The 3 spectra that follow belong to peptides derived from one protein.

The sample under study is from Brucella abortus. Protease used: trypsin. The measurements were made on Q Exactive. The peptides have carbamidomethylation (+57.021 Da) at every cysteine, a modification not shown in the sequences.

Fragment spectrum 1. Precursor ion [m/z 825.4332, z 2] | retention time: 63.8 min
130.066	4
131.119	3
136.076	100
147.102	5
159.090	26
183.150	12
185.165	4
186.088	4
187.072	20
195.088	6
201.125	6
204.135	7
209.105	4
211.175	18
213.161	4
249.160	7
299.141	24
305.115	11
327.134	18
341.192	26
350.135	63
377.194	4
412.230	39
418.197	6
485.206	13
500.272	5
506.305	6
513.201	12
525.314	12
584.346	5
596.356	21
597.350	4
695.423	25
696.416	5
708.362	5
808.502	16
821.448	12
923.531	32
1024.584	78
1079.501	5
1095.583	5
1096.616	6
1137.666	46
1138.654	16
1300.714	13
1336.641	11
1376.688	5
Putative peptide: GEYYLTDIVAIAHGK
Match confidence: high
Also possible: none
Labelled peaks:
m/z 136.076: imm Y
m/z 185.165: internal-IV-28
m/z 187.072: b2
m/z 195.088: internal-HG
m/z 204.135: y2
m/z 209.105: internal-AH
m/z 213.161: internal-IV
m/z 299.141: internal-YY-28
m/z 327.134: internal-YY
m/z 341.192: y3
m/z 350.135: b3
m/z 412.230: y4
m/z 485.206: a4
m/z 513.201: b4
m/z 525.314: y5
m/z 596.356: y6
m/z 695.423: y7
m/z 808.502: y8
m/z 923.531: y9
m/z 1024.584: y10
m/z 1137.666: y11
m/z 1300.714: y12

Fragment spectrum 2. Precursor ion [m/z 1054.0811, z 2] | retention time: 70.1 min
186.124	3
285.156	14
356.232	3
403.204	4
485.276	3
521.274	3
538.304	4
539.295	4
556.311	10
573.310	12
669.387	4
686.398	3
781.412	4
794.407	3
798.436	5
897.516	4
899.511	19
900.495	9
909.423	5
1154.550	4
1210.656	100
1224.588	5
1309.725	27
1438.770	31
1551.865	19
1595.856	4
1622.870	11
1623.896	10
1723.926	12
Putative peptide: GLNVTAIEVPVDNVIGINNR
Match confidence: high
Also possible: none
Labelled peaks:
m/z 285.156: b3
m/z 403.204: y3
m/z 485.276: b5
m/z 538.304: b6-18
m/z 556.311: b6
m/z 573.310: y5
m/z 669.387: b7
m/z 686.398: y6
m/z 781.412: b8-17
m/z 798.436: b8
m/z 897.516: b9
m/z 899.511: y8
m/z 1210.656: y11
m/z 1309.725: y12
m/z 1438.770: y13
m/z 1551.865: y14
m/z 1622.870: y15
m/z 1723.926: y16

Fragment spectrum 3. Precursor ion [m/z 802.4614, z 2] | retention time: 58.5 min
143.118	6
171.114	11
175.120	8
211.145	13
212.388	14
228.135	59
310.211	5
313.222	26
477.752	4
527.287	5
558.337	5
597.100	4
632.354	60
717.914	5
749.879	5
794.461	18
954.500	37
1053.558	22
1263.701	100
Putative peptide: VAGLPLVCHVVNAVR
Match confidence: high
Also possible: none
Labelled peaks:
m/z 143.118: a2
m/z 171.114: b2
m/z 175.120: y1
m/z 211.145: internal-LP
m/z 228.135: b3
m/z 310.211: internal-PLV
m/z 477.752: y8^2
m/z 527.287: y9^2
m/z 558.337: y5
m/z 632.354: y11^2
m/z 794.461: y7
m/z 954.500: y8
m/z 1053.558: y9
m/z 1263.701: y11

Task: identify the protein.
Bifunctional protein GlmU (glmU, Q577Y2).

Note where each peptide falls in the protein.
VAGLPLVCHVVNAVR (30-44), GEYYLTDIVAIAHGK (198-212), GLNVTAIEVPVDNVIGINNR (213-232).

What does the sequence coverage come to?
In residues: 50 of 454, or 11%.